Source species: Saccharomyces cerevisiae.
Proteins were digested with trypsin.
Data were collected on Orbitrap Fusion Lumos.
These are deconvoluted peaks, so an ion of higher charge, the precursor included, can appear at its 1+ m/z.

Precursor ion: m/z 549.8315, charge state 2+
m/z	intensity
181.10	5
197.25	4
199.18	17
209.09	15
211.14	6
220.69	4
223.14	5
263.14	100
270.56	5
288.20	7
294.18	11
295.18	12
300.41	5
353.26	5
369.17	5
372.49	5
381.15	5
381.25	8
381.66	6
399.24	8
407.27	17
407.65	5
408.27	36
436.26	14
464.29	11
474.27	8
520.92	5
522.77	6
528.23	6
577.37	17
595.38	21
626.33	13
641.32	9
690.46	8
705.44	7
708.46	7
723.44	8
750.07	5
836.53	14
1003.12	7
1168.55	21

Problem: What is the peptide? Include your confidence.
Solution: LPLGLTIQPF, probability 0.99

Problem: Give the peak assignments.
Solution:
211.14,b2
263.14,y2
353.26,a4
381.25,b4
577.37,b6-H2O
595.38,b6
690.46,b7-H2O
708.46,b7
836.53,b8